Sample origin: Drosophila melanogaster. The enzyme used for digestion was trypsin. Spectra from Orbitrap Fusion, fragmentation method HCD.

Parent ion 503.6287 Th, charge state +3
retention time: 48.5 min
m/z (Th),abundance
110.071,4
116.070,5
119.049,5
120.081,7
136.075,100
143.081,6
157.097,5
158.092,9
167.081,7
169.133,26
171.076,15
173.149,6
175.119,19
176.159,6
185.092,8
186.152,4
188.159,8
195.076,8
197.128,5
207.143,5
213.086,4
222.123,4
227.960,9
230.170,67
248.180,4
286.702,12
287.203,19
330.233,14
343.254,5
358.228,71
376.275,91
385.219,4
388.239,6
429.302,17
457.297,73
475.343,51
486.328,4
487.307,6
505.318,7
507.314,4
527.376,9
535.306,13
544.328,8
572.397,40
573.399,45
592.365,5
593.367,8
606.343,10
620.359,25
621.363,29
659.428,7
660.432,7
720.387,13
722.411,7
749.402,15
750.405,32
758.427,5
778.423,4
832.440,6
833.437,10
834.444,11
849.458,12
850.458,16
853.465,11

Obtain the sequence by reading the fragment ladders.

The precursor has m/z 503.6287 and charge 3+, which gives a neutral mass of 1507.864 Da.

y series, C-terminal residue first, counted from water plus a proton (19.018):
y1 376.275: +357.257 = K(+229.16)
y2 475.343: +99.068 = V
y3 572.397: +97.054 = P
y4 659.428: +87.031 = S
Whole peptide (MH+) minus the last y ion: 849.44 = a gap, not read here

Reading from the N-terminal end, the b series starts at a proton (1.007):
b1 358.228: +357.221 = Q with the terminal +229.16
b2 457.297: +99.069 = V
b3 620.359: +163.062 = Y
b4 749.402: +129.043 = E

Given the precursor mass, the b ion at 749.402 and the y ion at 659.428 break bonds that are 101.05 apart: T

The matched peptide reads [TMT6plex]-QVYETSPVK[TMT6plex] and has a calculated mass of 1507.865 Da.

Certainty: very high, 99%
Matched peaks:
136.075: immonium Y
157.097: internal-SP-28
167.081: internal-SP-18
169.133: internal-PV-28
185.092: internal-SP
197.128: internal-PV
230.170: intact tag
286.702: y3^2+
330.233: a1
358.228: b1
376.275: y1
429.302: a2
457.297: b2
475.343: y2
572.397: y3
592.365: a3
620.359: b3
659.428: y4
749.402: b4
832.440: b5-18